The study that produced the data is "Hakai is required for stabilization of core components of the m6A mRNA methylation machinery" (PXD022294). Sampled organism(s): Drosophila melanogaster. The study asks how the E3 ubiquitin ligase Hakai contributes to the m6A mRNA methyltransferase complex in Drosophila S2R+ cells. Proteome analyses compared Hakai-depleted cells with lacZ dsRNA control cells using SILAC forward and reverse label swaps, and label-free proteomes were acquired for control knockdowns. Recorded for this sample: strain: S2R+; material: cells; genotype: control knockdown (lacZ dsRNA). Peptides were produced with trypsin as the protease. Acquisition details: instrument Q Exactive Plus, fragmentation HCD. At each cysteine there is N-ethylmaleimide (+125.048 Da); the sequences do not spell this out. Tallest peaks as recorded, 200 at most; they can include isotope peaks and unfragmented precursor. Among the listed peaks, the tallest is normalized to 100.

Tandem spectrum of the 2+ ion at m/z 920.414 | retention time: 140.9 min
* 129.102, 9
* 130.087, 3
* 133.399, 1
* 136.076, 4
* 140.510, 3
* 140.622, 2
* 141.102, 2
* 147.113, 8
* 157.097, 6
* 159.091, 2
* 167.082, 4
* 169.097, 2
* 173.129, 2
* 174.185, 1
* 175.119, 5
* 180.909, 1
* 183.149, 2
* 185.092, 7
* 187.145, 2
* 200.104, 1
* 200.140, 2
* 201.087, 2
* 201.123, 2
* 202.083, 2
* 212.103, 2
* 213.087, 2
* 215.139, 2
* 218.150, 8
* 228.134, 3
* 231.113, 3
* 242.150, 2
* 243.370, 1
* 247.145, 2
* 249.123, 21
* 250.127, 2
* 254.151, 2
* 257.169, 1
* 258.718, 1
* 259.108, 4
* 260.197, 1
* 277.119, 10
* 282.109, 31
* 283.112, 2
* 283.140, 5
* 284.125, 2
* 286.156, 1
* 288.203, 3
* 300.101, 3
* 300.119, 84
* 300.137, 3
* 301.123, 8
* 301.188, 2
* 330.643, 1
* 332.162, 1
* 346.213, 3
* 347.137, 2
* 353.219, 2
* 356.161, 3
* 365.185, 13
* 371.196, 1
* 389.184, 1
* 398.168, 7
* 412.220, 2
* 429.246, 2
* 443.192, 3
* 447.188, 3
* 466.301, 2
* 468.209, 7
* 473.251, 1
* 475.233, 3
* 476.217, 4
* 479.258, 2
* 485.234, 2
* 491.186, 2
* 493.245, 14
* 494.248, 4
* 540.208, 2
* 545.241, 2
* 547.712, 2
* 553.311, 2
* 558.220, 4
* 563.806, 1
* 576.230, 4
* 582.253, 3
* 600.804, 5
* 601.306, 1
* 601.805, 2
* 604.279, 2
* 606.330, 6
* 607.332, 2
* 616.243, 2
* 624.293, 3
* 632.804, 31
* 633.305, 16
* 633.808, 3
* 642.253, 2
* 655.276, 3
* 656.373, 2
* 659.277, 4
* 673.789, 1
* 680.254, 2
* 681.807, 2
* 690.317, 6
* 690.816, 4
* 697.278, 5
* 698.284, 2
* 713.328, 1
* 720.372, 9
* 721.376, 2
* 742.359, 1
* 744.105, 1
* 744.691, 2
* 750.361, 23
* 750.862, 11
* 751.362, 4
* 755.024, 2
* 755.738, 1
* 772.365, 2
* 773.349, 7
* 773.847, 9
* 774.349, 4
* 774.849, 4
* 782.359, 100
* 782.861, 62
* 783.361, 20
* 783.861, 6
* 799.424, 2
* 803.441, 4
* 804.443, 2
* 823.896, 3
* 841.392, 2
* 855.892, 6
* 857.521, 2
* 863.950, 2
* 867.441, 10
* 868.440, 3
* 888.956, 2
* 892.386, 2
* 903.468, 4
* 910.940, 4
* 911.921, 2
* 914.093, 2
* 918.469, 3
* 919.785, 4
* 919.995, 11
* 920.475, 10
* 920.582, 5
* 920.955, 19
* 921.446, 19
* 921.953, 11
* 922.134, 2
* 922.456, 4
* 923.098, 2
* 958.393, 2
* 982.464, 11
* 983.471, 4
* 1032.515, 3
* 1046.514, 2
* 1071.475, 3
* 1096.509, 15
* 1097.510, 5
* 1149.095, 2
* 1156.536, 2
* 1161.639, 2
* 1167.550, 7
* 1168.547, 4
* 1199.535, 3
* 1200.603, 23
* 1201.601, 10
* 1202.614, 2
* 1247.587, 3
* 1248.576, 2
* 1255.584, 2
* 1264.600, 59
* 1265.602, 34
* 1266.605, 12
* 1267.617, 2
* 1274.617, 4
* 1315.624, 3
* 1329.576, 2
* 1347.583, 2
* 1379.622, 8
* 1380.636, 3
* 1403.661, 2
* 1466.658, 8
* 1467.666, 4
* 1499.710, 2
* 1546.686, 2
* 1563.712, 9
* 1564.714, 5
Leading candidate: EFPSDPANDFNIQM(+15.99)AK
Posterior probability: 99%
PTMs: oxidation on M14 | Molecular formula: C80H118N20O28S | Share of listed intensity explained: 79% | Backbone bonds with an ion: 15 of 15 | From protein: Ubiquitin carboxyl-terminal hydrolase (Usp5, Q9VZU7) | Position in protein: 371-386 | Protein's organism: Drosophila melanogaster | Observed mass: 1838.813 Da | Residues the ladder does not order: none
Fragment matches: y1-H2O (129.102), y1-NH3 (130.087), int. PA-CO (141.102), y1 (147.113), int. PS-CO (157.097), int. PS-H2O (167.082), int. PA (169.097), int. PS (185.092), y2-H2O (200.140), y2-NH3 (201.123), int. DP (213.087), y2 (218.150), int. NI (228.134), int. IQ (242.150), a2 (249.123), a2 isotope (250.127), b2-H2O (259.108), b2 (277.119), int. PSD-H2O (282.109), int. PSD-H2O isotope (283.112), int. PAN (283.140), int. DPA (284.125), int. PSD (300.119), int. PSD isotope (301.123), y3-CH4SO (301.188), int. FPS (332.162), int. QM(+15.99)A (347.137), b3-H2O (356.161), y3 (365.185), int. IQM(+15.99) (389.184), int. DPAN (398.168), y4-CH4SO (429.246), b4-H2O (443.192), int. FPSD (447.188), int. PSDPA (468.209), y4-H2O (475.233), y4-NH3 (476.217), int. NDFN (491.186), y4 (493.245), y4 isotope (494.248), b5-H2O (558.220), b5 (576.230), int. PSDPAN (582.253), y11-CH4SO^2 (600.804), y11-CH4SO^2 isotope (601.306), y11-CH4SO^2 2nd isotope (601.805), y5 (606.330), y5 isotope (607.332), y11-NH3^2 (624.293), y11^2 (632.804), y11^2 isotope (633.305), y11^2 2nd isotope (633.808), b6-H2O (655.276), y6-CH4SO (656.373), int. PANDFN (659.277), y12-NH3^2 (681.807), y12^2 (690.317), y12^2 isotope (690.816), y6 (720.372), y6 isotope (721.376), y14-CH4SO^2 (750.361), y14-CH4SO^2 isotope (750.862), y14-CH4SO^2 2nd isotope (751.362), y14-H2O^2 (773.349), y14-NH3^2 (773.847), y14-NH3^2 isotope (774.349), y14-NH3^2 2nd isotope (774.849), y14^2 (782.359), y14^2 isotope (782.861), y14^2 2nd isotope (783.361), y14^2 3rd isotope (783.861), y7-CH4SO (803.441), y7-CH4SO isotope (804.443), y15-CH4SO^2 (823.896), y15^2 (855.892), y7 (867.441), y7 isotope (868.440), y8-CH4SO (918.469), y8 (982.464), y8 isotope (983.471), y9-CH4SO (1032.515), y9 (1096.509), y9 isotope (1097.510), y10 (1167.550), y10 isotope (1168.547), y11-CH4SO (1200.603), y11-CH4SO isotope (1201.601), y11-CH4SO 2nd isotope (1202.614), y11 (1264.600), y11 isotope (1265.602), y11 2nd isotope (1266.605), y11 3rd isotope (1267.617), y12-CH4SO (1315.624), b12-H2O (1329.576), b12 (1347.583), y12 (1379.622), y12 isotope (1380.636), y13 (1466.658), y13 isotope (1467.666), y14-CH4SO (1499.710), y14-NH3 (1546.686), y14 (1563.712), y14 isotope (1564.714)